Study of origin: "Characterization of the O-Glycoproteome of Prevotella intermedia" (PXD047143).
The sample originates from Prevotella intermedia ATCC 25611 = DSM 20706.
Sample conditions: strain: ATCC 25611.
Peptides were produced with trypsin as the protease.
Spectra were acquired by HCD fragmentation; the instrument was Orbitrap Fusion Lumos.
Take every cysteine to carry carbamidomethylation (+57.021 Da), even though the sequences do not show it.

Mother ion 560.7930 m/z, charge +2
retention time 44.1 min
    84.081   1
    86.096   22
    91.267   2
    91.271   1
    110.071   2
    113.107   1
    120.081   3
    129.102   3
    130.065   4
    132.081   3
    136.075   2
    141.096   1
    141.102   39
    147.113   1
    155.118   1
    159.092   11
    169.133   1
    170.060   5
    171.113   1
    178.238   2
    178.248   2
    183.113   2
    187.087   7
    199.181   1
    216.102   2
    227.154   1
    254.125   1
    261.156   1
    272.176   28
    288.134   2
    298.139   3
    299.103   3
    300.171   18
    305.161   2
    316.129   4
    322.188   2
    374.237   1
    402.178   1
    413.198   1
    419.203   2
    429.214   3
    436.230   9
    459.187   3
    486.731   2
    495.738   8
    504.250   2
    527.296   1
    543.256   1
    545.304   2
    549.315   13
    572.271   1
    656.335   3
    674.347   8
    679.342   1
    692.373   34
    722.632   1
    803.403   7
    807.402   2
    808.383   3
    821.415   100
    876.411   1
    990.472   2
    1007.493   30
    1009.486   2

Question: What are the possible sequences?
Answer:
  IWEE[+14.0157]LNRF [0.90]

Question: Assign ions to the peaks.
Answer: 86.096 imm. L/I, 120.081 imm. F, 159.092 imm. W, 272.176 a2, 288.134 WE-CO internal, 300.171 b2, 305.161 y2-NH3, 316.129 WE internal, 322.188 y2, 419.203 y3-NH3, 429.214 b3, 436.230 y3, 459.187 WEE[+14.0157] internal, 495.738 y7-NH3^2+, 504.250 y7^2+, 527.296 E[+14.0157]LNR internal, 549.315 y4, 572.271 b4, 692.373 y5, 803.403 y6-H2O, 821.415 y6, 990.472 y7-NH3, 1007.493 y7

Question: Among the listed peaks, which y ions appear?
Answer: y2, y3, y4, y5, y6 and y7.